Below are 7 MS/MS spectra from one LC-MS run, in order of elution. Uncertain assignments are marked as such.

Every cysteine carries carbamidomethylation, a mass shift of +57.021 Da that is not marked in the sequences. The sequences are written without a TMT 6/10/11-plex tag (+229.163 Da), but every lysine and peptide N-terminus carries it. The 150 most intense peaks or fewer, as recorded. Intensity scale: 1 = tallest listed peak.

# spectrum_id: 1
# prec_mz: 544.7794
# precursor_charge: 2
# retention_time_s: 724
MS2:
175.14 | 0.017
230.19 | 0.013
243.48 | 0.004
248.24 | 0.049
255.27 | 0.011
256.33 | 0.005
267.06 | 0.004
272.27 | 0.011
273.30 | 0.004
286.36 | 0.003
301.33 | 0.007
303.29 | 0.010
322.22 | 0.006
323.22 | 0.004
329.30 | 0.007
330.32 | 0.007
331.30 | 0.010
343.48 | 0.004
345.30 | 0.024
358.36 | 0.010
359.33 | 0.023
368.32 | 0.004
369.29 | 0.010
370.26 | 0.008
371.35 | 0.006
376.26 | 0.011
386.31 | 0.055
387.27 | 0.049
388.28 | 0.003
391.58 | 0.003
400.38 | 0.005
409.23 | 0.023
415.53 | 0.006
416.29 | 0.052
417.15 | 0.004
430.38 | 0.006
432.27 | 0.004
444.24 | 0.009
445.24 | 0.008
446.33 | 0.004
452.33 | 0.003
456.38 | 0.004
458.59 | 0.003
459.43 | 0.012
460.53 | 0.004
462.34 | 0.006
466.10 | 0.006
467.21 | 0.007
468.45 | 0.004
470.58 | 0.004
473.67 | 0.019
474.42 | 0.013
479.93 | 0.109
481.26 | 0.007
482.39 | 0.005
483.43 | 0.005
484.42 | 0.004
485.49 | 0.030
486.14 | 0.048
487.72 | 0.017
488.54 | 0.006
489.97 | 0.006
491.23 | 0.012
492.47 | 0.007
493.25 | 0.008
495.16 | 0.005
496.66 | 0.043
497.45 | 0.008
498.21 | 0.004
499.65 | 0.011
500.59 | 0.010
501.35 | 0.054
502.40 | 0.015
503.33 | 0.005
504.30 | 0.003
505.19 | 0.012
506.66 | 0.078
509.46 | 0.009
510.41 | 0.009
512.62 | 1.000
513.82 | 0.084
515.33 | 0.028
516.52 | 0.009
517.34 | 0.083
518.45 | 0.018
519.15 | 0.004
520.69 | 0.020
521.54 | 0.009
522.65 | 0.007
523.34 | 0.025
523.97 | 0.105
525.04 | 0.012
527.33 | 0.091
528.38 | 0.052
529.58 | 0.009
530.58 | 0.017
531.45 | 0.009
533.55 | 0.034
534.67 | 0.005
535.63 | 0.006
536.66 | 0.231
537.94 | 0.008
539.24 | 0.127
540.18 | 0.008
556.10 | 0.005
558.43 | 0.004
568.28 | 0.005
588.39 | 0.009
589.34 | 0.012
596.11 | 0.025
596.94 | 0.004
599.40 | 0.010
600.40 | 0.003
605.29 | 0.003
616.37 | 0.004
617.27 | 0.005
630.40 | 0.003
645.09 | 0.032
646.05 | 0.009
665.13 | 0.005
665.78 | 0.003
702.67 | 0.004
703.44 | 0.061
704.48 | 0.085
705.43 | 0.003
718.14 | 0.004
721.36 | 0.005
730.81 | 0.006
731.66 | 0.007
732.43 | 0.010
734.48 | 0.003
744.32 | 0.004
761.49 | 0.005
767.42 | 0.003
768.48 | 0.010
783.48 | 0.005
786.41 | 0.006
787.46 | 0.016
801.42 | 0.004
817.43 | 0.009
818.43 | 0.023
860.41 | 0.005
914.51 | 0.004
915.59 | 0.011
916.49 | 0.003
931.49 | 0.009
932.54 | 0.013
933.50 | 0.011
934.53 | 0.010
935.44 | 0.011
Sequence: ENEQSPR, 75%; or TDQADGPR, 5%; or another sequence or form, 20%
Different peptides fit this precursor.
Annotated peaks (first sequence):
536.66	parent-17(2+)

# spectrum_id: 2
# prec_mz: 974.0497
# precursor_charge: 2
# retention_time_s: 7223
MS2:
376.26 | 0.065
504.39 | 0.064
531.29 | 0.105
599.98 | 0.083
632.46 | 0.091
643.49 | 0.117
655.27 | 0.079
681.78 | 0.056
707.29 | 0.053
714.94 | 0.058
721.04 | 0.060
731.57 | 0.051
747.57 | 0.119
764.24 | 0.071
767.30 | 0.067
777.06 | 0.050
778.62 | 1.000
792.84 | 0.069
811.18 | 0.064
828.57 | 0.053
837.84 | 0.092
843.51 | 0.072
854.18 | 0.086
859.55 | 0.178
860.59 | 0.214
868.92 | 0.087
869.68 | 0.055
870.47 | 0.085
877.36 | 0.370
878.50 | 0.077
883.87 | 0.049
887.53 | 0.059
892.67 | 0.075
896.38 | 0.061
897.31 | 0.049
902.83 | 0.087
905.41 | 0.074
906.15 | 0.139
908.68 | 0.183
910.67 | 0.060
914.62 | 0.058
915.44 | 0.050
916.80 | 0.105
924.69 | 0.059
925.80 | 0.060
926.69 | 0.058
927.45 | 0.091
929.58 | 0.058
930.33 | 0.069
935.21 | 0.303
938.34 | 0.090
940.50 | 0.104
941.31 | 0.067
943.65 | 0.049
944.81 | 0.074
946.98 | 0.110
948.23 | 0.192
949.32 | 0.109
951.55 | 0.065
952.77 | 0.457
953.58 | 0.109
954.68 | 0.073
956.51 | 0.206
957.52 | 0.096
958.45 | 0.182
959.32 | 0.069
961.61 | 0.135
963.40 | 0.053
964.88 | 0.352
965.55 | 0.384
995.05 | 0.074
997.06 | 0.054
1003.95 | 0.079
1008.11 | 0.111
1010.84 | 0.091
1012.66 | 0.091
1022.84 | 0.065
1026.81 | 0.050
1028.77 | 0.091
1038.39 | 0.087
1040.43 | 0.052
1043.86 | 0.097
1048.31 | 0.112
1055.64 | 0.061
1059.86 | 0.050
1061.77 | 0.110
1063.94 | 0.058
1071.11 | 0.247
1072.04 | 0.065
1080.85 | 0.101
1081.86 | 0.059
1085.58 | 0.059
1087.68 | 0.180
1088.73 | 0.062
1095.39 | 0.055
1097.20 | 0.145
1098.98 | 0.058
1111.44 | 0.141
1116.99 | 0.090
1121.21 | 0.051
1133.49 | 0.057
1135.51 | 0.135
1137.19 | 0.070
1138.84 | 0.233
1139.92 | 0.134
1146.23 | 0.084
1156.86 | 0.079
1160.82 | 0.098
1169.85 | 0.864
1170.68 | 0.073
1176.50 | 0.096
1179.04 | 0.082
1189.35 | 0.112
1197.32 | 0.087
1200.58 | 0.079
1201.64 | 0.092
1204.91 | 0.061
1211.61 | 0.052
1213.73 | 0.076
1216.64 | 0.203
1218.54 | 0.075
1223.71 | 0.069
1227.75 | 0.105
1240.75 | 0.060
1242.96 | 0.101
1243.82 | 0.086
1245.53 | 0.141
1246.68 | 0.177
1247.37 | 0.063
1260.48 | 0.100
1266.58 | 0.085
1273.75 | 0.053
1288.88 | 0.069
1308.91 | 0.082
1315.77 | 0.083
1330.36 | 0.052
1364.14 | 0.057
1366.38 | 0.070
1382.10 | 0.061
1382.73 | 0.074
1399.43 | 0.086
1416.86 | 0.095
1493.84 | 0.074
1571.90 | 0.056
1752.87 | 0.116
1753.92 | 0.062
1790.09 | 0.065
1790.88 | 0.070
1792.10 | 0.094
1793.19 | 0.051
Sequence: GMLSELNLEVQQK, 90%
Mods: only the fixed ones
Elemental formula: C79[13C]8H149N19[15N]2O26S
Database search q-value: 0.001
Stretches of unproven order: G1-L3, S4-E5, L6-E9
Annotated peaks:
965.55	parent-18(2+)
860.59	y5 or b6
1216.64	b9
1087.68	y7 or b8
747.57	b5
531.29	b3
1416.86	y10
632.46	y3
1315.77	b10
376.26	y1
504.39	y2
1571.90	b12
731.57	y4

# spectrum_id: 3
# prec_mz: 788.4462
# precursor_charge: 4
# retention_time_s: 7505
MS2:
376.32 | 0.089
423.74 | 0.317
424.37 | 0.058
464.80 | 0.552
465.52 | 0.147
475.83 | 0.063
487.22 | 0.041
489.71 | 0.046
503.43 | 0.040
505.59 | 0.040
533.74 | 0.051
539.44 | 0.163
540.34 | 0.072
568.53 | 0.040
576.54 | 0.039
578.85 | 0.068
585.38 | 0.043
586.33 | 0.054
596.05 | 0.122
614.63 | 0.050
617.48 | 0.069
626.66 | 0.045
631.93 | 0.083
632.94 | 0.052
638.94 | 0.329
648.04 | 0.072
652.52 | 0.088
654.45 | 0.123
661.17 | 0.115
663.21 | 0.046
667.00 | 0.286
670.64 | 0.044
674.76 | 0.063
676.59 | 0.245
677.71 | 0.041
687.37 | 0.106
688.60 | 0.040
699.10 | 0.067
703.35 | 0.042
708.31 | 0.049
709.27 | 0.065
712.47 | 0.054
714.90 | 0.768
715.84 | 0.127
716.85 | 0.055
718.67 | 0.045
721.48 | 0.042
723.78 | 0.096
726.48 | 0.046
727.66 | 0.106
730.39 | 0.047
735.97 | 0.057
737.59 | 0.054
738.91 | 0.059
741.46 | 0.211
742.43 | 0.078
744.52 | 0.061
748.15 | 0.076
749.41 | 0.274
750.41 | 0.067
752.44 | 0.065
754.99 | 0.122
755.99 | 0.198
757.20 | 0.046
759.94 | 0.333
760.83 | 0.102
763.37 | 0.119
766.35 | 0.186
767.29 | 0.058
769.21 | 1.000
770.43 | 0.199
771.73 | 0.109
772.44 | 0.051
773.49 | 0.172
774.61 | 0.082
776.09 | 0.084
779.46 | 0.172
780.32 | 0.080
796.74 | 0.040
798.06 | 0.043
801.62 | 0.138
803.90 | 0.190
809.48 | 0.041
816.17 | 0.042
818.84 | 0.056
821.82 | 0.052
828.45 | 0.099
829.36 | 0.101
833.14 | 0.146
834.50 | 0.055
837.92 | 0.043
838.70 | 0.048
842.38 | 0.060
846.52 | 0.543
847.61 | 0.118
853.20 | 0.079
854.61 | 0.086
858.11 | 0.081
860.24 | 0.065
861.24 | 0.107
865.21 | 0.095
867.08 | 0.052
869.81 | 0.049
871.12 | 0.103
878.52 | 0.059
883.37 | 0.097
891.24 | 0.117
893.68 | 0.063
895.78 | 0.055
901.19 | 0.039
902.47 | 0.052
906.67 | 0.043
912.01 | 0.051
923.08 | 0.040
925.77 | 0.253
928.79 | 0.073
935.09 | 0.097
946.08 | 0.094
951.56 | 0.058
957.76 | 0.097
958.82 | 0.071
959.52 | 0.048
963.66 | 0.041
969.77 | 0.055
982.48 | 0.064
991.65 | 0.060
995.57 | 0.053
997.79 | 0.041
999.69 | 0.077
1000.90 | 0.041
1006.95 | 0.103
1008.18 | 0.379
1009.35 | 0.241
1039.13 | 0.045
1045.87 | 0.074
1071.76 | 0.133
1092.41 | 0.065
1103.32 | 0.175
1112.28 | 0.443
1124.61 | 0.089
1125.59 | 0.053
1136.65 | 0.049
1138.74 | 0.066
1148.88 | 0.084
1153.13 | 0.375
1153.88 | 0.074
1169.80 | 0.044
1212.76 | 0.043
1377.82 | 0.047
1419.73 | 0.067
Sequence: KIIDPLPPIDHSEIDYPPFEK, 99%
Mods: only the fixed ones
Elemental formula: C140[13C]12H235N28[15N]3O40
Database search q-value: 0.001
Stretches of unproven order: K1-D4, P5-L6, D10-H11, S12-E13, F19-E20
Annotated peaks:
769.21	b16(3+)
714.90	b15(3+)
464.80	b4(2+)
846.52	y5
1112.28	y17(2+)
1153.13	b16(2+)
638.94	b13(3+)
423.74	y5(2+)
667.00	b8(2+)
749.41	y4
676.59	b14(3+)
801.62	b17(3+)
1071.76	b15(2+)
847.61	y5+i
727.66	y10(2+)
1006.95	y15(2+)
829.36	y5-17
957.76	b13(2+)
723.78	b9(2+)
376.32	y1
1124.61	y7
652.52	y3
750.41	y4+i
1138.74	b6
1125.59	y7+i

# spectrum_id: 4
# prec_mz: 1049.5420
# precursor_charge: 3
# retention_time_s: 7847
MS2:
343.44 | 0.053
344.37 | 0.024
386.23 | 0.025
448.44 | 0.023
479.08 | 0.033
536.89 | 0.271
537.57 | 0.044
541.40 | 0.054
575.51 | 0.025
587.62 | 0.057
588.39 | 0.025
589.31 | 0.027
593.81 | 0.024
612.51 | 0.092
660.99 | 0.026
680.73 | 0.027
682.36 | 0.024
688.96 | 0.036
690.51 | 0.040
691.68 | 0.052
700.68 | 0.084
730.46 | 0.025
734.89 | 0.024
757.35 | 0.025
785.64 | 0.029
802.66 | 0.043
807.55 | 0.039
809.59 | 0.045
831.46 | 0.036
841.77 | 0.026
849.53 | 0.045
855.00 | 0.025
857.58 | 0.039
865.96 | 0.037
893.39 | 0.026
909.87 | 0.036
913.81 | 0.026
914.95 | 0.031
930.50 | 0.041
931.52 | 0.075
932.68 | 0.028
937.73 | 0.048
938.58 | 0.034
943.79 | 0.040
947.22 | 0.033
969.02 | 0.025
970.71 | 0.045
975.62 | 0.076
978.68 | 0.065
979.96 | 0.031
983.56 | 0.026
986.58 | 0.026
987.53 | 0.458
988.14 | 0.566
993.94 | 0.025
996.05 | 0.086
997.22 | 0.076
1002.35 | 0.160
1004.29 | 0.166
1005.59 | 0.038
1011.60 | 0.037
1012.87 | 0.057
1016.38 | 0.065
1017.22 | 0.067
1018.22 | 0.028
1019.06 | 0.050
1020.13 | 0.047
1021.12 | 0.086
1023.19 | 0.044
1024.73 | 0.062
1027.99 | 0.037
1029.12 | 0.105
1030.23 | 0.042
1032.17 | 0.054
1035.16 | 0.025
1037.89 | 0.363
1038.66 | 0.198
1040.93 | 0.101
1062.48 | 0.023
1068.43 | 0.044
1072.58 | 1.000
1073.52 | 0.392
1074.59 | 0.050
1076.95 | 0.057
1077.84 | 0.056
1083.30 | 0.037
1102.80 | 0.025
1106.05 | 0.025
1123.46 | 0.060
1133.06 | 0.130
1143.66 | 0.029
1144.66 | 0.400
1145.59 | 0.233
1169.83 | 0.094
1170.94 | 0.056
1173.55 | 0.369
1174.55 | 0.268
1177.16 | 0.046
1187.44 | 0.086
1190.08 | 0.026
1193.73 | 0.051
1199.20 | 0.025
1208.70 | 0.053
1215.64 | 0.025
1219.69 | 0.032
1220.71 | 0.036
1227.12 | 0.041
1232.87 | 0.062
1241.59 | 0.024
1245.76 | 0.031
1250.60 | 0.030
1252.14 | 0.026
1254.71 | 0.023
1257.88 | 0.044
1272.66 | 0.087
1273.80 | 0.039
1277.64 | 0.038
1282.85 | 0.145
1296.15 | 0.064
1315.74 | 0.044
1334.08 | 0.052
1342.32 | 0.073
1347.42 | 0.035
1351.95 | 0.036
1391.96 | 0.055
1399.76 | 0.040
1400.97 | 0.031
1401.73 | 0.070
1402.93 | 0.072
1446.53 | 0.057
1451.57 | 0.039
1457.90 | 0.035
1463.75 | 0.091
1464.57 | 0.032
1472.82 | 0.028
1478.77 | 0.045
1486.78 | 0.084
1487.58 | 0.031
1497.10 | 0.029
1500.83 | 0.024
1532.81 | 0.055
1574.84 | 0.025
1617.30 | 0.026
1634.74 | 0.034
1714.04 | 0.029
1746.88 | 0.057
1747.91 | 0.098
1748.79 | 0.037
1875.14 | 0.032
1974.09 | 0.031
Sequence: LPTAPFGCAPGTSFLQVTPPTSQNTTAR, 99%
Mods: only the fixed ones
Elemental formula: C136[13C]4H221N36[15N]O43S
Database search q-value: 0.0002
Stretches of unproven order: L1-T3, P5-A9, G11-T12, F14-L15, P19-R28
Annotated peaks:
1072.58	y10
987.53	b17(2+)
1144.66	b9
1173.55	y11
1037.89	y20(2+) or b18(2+)
536.89	y10(2+)
1174.55	y11+i
1145.59	b9+i
1002.35	y19(2+)
1747.91	y16
612.51	b4
1272.66	y12
1486.78	b13
700.68	y13(2+) or b12(2+)
1746.88	b15
541.40	b3
1399.76	b12
1273.80	y12+i
1748.79	y16+i
1487.58	b13+i
1974.09	b17
1241.59	b10

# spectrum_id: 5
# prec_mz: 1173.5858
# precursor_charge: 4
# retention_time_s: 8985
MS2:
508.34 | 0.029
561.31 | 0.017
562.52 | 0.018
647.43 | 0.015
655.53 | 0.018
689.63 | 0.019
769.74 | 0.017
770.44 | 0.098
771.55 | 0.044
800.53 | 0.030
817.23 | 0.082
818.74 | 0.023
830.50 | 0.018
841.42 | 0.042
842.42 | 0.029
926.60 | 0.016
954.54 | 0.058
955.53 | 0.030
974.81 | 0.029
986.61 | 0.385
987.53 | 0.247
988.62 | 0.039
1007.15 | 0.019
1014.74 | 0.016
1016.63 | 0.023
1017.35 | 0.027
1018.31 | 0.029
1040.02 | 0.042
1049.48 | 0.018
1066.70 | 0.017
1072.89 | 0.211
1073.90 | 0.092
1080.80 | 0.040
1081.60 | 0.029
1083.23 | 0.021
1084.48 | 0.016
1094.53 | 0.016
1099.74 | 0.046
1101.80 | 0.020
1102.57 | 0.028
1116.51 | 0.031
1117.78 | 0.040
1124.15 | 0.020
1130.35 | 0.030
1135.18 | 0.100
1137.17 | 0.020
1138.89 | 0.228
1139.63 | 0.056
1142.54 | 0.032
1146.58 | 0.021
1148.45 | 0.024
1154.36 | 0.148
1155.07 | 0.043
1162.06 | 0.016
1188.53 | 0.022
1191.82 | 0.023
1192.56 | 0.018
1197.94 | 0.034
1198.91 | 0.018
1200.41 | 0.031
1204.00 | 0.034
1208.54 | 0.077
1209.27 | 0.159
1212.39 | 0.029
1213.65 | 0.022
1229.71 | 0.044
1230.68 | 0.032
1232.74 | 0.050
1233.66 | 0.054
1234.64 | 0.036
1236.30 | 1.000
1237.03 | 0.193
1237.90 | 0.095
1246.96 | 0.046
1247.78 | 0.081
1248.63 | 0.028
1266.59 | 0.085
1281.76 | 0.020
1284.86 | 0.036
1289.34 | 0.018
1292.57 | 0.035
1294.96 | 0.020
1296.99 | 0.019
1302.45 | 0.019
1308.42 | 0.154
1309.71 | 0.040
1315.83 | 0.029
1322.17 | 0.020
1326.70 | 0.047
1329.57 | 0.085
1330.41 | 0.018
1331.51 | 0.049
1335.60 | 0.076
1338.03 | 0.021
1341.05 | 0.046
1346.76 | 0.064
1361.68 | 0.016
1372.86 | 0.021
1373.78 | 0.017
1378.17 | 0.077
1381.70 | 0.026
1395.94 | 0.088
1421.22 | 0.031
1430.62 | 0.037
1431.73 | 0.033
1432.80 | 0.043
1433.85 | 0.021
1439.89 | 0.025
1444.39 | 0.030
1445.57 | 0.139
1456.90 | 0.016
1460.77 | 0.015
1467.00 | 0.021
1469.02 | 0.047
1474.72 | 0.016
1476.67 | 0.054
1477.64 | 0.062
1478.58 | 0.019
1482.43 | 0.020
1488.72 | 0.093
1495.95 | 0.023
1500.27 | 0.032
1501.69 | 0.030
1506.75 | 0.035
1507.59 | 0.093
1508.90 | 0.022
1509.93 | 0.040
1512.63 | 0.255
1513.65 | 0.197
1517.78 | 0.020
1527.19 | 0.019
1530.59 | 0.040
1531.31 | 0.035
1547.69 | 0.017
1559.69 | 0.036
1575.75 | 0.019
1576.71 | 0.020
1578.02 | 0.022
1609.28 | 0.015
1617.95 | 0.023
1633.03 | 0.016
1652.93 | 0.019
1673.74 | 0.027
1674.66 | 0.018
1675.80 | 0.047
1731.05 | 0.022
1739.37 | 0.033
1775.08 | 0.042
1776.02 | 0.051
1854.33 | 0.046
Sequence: MFFDALYDEDVVKEDAFYSWESSKDPAEQQGK, 99%
Mods: only the fixed ones
Elemental formula: C202[13C]16H320N42[15N]4O66S
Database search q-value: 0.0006
Stretches of unproven order: M1-F2, F3-D4, Y7-D8, E9-D10, V11-E14, A16-F17, Y18-E21, S22-D25, P26-K32
Annotated peaks:
1236.30	b25(3+)
986.61	y7
987.53	y7+i
1138.89	b15(2+)
1072.89	y22(3+)
1308.42	y28(3+)
1154.36	y24(3+)
770.44	b4
1266.59	y18(2+)
817.23	y11(2+)
1247.78	b17(2+)
1477.64	b10+i
954.54	b6
1476.67	b10
1232.74	b8
771.55	b4+i
841.42	b5
955.53	b6+i
842.42	b5+i
508.34	b2

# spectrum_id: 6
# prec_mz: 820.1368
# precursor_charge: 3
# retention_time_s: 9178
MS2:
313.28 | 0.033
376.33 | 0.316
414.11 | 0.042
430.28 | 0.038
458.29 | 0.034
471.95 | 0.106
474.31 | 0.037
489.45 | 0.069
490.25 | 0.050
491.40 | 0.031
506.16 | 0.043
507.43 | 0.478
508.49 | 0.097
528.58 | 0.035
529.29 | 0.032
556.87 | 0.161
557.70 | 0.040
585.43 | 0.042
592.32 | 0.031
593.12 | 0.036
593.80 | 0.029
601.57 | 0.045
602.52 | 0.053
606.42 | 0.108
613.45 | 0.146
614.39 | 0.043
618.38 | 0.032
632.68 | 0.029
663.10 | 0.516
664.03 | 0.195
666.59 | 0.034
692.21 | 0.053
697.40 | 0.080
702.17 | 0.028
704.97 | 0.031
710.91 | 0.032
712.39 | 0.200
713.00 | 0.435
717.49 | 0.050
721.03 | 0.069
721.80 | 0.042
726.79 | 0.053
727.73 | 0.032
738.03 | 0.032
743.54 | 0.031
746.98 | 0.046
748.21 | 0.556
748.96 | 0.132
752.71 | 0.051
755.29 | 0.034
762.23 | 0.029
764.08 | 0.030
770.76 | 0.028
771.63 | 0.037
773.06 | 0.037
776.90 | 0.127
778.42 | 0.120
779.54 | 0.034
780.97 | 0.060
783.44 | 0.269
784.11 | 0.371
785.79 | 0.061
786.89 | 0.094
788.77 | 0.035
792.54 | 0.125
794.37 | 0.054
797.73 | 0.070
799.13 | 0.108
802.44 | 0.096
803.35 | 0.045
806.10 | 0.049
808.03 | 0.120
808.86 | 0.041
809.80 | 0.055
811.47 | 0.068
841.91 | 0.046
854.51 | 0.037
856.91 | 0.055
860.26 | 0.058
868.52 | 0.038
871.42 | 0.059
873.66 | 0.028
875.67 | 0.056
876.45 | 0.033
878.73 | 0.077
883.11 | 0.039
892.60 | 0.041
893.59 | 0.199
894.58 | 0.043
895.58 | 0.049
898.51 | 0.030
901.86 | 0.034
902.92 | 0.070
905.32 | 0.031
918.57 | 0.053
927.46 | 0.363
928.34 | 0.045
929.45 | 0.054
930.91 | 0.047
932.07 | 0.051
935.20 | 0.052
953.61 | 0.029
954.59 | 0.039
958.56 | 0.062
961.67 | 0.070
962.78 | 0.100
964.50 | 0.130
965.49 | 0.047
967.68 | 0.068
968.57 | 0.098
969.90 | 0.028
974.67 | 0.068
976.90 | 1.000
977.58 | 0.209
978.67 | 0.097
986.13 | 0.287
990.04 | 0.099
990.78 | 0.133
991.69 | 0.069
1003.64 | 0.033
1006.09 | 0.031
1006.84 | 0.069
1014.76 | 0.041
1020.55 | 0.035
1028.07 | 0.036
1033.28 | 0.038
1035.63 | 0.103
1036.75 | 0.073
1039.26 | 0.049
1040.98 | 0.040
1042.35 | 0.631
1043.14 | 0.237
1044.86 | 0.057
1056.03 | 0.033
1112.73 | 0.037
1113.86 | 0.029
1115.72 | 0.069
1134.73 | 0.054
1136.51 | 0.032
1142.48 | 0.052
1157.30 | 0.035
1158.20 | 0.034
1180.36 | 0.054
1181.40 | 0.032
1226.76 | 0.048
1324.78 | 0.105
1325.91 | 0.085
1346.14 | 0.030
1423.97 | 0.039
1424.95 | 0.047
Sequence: GAQVTDIVVLVVAADDGVMK, 99%
Mods: only the fixed ones
Elemental formula: C103[13C]8H190N24[15N]2O33S
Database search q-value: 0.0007
Stretches of unproven order: G1-V4, T5-V9, D16-G17
Annotated peaks:
976.90	b18(2+)
1042.35	b19(2+)
748.21	b13(2+)
663.10	b11(2+)
507.43	y2
927.46	b17(2+)
376.33	y1
783.44	b6-18 or b14(2+)
712.39	b12(2+)
893.59	y6
556.87	b9(2+)
613.45	b10(2+)
964.50	y7
778.42	y5
606.42	y3
1324.78	b11
1035.63	y8
508.49	y2+i
1325.91	b11+i
1036.75	y8+i
1134.73	y9
965.49	y7+i
894.58	y6+i
585.43	b4
1423.97	b12
1112.73	b9
779.54	y5+i
1113.86	b9+i

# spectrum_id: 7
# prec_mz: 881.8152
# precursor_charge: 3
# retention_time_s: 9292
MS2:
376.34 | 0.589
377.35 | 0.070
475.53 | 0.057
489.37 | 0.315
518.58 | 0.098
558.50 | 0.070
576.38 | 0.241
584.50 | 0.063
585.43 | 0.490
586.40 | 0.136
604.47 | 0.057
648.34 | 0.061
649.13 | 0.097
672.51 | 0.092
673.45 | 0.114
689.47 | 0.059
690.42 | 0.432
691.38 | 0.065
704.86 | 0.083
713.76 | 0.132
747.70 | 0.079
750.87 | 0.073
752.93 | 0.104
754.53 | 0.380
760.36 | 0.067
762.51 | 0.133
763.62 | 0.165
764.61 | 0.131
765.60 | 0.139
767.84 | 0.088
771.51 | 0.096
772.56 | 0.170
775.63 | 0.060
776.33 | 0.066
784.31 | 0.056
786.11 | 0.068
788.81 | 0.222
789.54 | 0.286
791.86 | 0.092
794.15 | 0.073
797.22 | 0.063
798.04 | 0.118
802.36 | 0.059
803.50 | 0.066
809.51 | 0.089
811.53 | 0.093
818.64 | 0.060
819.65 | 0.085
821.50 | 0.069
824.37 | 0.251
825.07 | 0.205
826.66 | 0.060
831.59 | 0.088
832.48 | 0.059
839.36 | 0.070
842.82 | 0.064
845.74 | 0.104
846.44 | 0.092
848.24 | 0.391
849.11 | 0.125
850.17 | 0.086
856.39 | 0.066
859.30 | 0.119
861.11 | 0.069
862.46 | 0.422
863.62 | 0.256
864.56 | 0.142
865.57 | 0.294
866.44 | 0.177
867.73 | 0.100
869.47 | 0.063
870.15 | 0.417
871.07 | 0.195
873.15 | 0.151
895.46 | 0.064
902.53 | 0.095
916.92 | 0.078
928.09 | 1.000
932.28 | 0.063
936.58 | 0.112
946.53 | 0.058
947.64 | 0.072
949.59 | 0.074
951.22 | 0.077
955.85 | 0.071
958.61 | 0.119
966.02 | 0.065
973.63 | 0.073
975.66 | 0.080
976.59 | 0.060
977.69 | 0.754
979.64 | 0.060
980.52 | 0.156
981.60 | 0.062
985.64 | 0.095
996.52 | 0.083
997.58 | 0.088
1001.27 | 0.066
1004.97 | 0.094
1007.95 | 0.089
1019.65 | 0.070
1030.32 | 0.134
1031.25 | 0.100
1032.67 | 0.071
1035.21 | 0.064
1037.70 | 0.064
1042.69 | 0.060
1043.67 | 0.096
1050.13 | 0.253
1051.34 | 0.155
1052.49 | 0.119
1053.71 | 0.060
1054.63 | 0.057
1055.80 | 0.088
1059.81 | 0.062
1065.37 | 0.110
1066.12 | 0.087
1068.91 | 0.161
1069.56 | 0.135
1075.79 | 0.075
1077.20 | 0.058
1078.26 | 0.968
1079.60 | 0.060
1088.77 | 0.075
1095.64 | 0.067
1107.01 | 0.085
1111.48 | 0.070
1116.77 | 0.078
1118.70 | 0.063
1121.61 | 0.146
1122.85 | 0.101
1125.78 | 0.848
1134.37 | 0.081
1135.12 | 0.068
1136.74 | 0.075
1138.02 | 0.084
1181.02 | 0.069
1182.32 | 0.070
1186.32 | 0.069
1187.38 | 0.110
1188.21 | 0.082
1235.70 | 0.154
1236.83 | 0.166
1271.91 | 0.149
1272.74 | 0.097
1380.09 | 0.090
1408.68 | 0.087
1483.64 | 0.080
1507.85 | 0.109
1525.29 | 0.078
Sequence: ELIPEFYGDDVSFLVNSLK, 99%
Mods: only the fixed ones
Elemental formula: C118[13C]8H193N23[15N]2O36
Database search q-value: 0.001
Stretches of unproven order: E1-I3, P4-E5, G8-D10
Annotated peaks:
928.09	b14(2+)
1078.26	b17(2+)
1125.78	b18-18(2+)
977.69	b15(2+)
376.34	y1
585.43	b3
690.42	y4
862.46	b13-18(2+)
754.53	b11(2+)
489.37	y2
789.54	y5
576.38	y3
1235.70	y9
1121.61	b7
586.40	b3+i
1030.32	y16(2+)
958.61	b6
798.04	b12(2+)
673.45	y4-17
1507.85	b11
771.51	y5-18
902.53	y6
811.53	b5
1408.68	b10
704.86	b10(2+)
1136.74	y8
1032.67	y7-17
558.50	y3-18
377.35	y1+i
691.38	y4+i
1118.70	y8-18

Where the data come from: The sample is from Homo sapiens. Digested with trypsin. The fragmentation method was CID, and the measurements were made on Orbitrap Fusion Lumos. MS2 resolution: low (0.5 m/z tolerance).